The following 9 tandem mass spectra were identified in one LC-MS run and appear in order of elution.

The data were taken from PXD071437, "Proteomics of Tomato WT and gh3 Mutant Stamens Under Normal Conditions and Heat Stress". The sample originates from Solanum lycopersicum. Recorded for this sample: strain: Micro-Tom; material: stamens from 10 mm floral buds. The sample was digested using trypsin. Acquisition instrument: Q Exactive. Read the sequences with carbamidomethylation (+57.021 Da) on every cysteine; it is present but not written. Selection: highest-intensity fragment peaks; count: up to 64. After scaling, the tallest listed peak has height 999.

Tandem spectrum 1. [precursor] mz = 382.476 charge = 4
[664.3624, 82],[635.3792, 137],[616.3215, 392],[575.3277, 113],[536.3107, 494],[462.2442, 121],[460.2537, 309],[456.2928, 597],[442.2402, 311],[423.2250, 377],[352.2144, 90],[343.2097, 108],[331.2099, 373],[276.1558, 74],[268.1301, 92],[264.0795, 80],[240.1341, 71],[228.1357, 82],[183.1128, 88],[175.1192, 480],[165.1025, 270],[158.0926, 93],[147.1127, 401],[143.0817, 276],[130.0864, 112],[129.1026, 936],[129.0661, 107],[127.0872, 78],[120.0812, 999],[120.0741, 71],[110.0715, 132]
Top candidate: KLPVQHIPGPEGVR
Confidence: strong, 90%
Molecular formula: C69H115N21O18; Bond coverage: 4 of 13; Residues the ladder does not order: K1-H6, I7-P10, G12-V13
Peak annotations: 110.0715 is immonium H, 158.0926 is y1-NH3, 175.1192 is y1, 331.2099 is y3, 343.2097 is b6-H2O^2, 352.2144 is b6^2, 442.2402 is y4-H2O, 460.2537 is y4, 462.2442 is int PVQH, 575.3277 is int PVQHI

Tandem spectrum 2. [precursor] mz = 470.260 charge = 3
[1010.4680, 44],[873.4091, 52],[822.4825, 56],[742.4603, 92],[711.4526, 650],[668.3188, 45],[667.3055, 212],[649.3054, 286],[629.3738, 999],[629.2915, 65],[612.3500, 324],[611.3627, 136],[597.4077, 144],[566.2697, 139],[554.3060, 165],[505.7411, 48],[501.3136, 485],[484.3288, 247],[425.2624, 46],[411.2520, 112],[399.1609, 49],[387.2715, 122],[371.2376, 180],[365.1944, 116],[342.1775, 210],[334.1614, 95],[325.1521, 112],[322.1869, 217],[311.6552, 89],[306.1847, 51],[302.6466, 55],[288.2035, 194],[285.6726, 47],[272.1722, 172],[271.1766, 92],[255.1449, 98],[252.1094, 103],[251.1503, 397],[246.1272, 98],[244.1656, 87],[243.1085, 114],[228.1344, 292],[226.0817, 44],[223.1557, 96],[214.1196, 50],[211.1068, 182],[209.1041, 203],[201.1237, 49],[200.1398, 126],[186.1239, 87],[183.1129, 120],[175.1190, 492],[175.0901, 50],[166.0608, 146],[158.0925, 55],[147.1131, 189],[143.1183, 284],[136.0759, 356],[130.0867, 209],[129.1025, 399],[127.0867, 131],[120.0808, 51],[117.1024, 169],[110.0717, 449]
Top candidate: IHNSNTLQNVLR
Confidence: very strong, 99%
Molecular formula: C59H101N21O19; Bond coverage: 9 of 11; Residues the ladder does not order: I1-H2, S4-N5
Peak annotations: 110.0717 is immonium H, 158.0925 is y1-NH3, 175.1190 is y1, 186.1239 is int NV-CO, 214.1196 is int NV, 223.1557 is a2, 243.1085 is int QN, 251.1503 is b2, 252.1094 is int HN, 271.1766 is y2-NH3, 288.2035 is y2, 334.1614 is b6^2, 342.1775 is int QNV, 365.1944 is b3, 387.2715 is y3, 501.3136 is y4, 566.2697 is b5, 612.3500 is y5-NH3, 629.3738 is y5, 649.3054 is b6-H2O, 742.4603 is y6

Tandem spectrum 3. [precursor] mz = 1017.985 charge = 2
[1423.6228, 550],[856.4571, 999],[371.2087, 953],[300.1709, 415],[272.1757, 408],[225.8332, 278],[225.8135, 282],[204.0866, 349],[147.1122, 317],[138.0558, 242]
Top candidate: WLALQAM(ox)SDM(ox)PGNVENVK
Confidence: strong, 90%
Molecular formula: C87H139N23O29S2; Bond coverage: 5 of 17; Residues the ladder does not order: W1-L2, L4-Q5, A6-M10, P11-V17
Peak annotations: 147.1122 is y1, 272.1757 is a2, 300.1709 is b2, 371.2087 is b3, 856.4571 is y8, 1423.6228 is y13

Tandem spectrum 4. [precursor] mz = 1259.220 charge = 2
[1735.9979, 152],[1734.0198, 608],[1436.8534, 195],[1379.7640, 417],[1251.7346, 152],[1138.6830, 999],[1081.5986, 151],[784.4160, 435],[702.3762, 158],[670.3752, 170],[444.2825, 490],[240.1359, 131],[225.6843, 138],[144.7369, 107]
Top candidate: GIIEKENPSIANIPILLNGSPVTK
Confidence: strong, 90%
Molecular formula: C113H193N29O35; Bond coverage: 6 of 23; Residues the ladder does not order: G1-E6, P8-I10, A11-I13, P14-L17, N18-S20, P21-K24
Peak annotations: 444.2825 is y4, 670.3752 is b6, 702.3762 is y7, 784.4160 is b7, 1081.5986 is b10, 1138.6830 is y11, 1379.7640 is b13, 1436.8534 is y14, 1734.0198 is y17

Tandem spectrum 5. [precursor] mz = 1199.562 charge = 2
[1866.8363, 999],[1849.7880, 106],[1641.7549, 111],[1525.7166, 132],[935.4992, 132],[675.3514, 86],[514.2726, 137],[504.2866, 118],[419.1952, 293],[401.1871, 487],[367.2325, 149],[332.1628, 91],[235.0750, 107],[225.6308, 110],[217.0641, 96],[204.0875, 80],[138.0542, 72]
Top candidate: ALM(ox)SLPEDGSESTEFIENWVK
Confidence: strong, 90%
Molecular formula: C105H160N24O38S; Bond coverage: 6 of 20; Residues the ladder does not order: A1-M3, P6-D8, G9-E14, F15-I16, E17-K21
Peak annotations: 217.0641 is int M(ox)S-H2O, 235.0750 is int M(ox)S, 332.1628 is b3, 401.1871 is b4-H2O, 419.1952 is b4, 514.2726 is b5-H2O, 675.3514 is y5, 935.4992 is y7, 1525.7166 is y13, 1866.8363 is y16

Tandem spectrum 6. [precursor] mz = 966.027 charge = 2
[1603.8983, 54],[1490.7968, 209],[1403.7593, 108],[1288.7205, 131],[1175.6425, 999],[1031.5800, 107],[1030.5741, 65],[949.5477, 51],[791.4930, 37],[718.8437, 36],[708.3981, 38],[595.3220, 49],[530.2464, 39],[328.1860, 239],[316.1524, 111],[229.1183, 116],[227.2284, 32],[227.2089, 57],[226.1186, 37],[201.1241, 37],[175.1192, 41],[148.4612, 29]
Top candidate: LDVLSDLPEIQLGVTYR
Confidence: very strong, 99%
Molecular formula: C87H143N21O28; Bond coverage: 10 of 16; Residues the ladder does not order: L1-D2, P8-E9, I10-Q11, G13-Y16
Peak annotations: 175.1192 is y1, 201.1241 is a2, 229.1183 is b2, 316.1524 is int LSD, 328.1860 is b3, 595.3220 is y5, 708.3981 is y6, 949.5477 is y8, 1175.6425 is y10, 1288.7205 is y11, 1403.7593 is y12, 1490.7968 is y13, 1603.8983 is y14

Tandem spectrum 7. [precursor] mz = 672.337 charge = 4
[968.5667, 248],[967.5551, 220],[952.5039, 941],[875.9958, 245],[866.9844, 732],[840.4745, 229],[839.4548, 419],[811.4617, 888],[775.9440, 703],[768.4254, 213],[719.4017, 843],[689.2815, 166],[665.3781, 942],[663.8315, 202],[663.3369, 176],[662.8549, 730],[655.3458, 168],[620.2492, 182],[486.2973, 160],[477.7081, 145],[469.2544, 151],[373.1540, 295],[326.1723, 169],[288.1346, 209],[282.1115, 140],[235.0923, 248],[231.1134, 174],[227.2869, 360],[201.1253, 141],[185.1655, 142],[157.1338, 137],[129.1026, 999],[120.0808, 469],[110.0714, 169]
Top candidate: SKDSSDSTEQALLDELKALEEHLK
Confidence: strong, 90%
Molecular formula: C113H188N30O45; Bond coverage: 9 of 23; Residues the ladder does not order: S1-D6, S7-Q10, D14-L16, E20-K24
Peak annotations: 110.0714 is immonium H, 129.1026 is y1-H2O, 620.2492 is b6, 655.3458 is y5, 662.8549 is y11^2, 689.2815 is b7-H2O, 719.4017 is y12^2, 768.4254 is y6, 775.9440 is y13^2, 811.4617 is y14^2, 839.4548 is y7, 866.9844 is y15-NH3^2, 967.5551 is y8, 968.5667 is y8 isotope

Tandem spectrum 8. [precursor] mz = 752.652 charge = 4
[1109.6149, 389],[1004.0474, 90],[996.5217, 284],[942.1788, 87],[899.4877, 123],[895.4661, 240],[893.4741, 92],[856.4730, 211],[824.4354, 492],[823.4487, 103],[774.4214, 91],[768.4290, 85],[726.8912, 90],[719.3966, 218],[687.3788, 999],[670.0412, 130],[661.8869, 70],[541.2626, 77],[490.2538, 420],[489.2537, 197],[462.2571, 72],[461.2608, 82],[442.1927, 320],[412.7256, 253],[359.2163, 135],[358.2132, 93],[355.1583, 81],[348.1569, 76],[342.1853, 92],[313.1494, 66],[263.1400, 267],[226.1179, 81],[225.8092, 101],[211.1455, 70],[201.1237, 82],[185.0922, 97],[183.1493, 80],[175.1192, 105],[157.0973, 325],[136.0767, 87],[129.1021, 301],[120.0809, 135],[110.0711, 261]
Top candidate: SPQEVFEALKNQTVDLVLTAHPTQSVR
Confidence: strong, 90%
Molecular formula: C132H215N37O43; Bond coverage: 12 of 26; Residues the ladder does not order: S1-P2, F6-L9, K10-T13, V14-V17, P22-V26
Peak annotations: 110.0711 is immonium H, 120.0809 is immonium F, 157.0973 is a2, 175.1192 is y1, 185.0922 is b2, 201.1237 is int TV, 226.1179 is int PQ, 313.1494 is b3, 348.1569 is int FEA, 355.1583 is int PQE, 412.7256 is y7^2, 442.1927 is b4, 490.2538 is y9-NH3^2, 541.2626 is b5, 687.3788 is y6, 768.4290 is y14^2, 824.4354 is y7, 895.4661 is y8, 996.5217 is y9, 1004.0474 is y18^2, 1109.6149 is y10

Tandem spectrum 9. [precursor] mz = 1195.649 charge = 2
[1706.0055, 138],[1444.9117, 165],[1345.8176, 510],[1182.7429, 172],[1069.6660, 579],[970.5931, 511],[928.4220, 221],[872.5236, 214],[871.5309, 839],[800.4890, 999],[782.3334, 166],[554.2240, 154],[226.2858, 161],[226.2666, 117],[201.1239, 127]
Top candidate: EVGDGNLNFVYIVVAPSGSIVIK
Confidence: strong, 90%
Molecular formula: C110H176N26O33; Bond coverage: 7 of 22; Residues the ladder does not order: E1-L7, N8-V10, P16-K23
Peak annotations: 201.1239 is a2, 554.2240 is b6-H2O, 782.3334 is b8-NH3, 800.4890 is y8, 871.5309 is y9, 928.4220 is b9-H2O, 970.5931 is y10, 1069.6660 is y11, 1182.7429 is y12, 1345.8176 is y13, 1706.0055 is y16